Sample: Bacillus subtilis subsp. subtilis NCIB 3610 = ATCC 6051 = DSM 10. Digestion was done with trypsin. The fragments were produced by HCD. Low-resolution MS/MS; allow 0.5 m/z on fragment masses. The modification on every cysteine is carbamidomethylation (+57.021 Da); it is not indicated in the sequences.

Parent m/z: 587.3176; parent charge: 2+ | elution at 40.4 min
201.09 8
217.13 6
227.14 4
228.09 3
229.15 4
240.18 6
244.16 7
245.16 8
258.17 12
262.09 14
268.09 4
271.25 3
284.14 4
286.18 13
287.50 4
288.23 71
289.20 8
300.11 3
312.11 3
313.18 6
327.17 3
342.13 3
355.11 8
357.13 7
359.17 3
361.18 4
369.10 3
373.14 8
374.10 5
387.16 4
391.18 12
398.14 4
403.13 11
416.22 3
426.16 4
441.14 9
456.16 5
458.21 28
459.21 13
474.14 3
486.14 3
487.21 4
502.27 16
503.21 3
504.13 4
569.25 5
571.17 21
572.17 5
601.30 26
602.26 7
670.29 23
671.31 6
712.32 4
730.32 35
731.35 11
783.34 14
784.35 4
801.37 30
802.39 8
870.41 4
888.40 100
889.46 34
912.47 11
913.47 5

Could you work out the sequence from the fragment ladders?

For the precursor at m/z 587.3176 in charge state 2+, the neutral mass is 1172.621 Da.

y ladder, starting at 19.018 for water plus a proton, read from the C-terminus:
y? 361.18: +342.16 = a gap, perhaps R + W
y? 458.21: +97.03 = P
y? 571.17: +112.96 = L/I
y? 670.29: +99.12 = V
y? 783.34: +113.05 = L/I
y? 912.47: +129.13 = E
The gap from the last y ion to the whole peptide (MH+) is 261.16, which corresponds to a gap, perhaps C(+57.02) + T, or F + N, or M(+15.99) + N

b-ion series, N-terminus onward, starting at 1.007 (a proton):
b2 262.09: +261.08 = a gap, perhaps C(+57.02) + T, or F + N, or M(+15.99) + N
b3 391.18: +129.09 = E
b4 504.13: +112.95 = L/I
b? 870.41: +366.28 = a gap of unknown composition
From the last b ion to the whole peptide (MH+ - H2O): 285.21 = a gap, perhaps E + R, or V + W

Between the cleavages of b 870.41 and y 361.18, by the precursor mass: 56.95 = G

These singly charged ions give only part of the sequence: [261.08 Da]ELVLPG[285.21 Da]. I and L are not distinguished.

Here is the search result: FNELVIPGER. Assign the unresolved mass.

The gap of 261.08 is FN, calculated 261.111.
The gap of 285.21 is ER, calculated 285.144.
The whole peptide comes to 1172.619 Da, against 1172.621 measured.

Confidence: confident
What each peak is: y3 = 361.18 | y4 = 458.21 | y5 = 571.17 | y6 = 670.29 | y7 = 783.34 | y8 = 912.47 | b2 = 262.09 | b3 = 391.18 | b4 = 504.13 | b8 = 870.41 | y4-17 = 441.14 | b2-18 = 244.16 | b2-17 = 245.16 | b3-18 = 373.14 | b4-18 = 486.14 | b4-17 = 487.21 | y5^2 or y2-18 = 286.18 | y5 13C = 572.17 | y6 13C = 671.31 | y7 13C = 784.35 | y8 13C = 913.47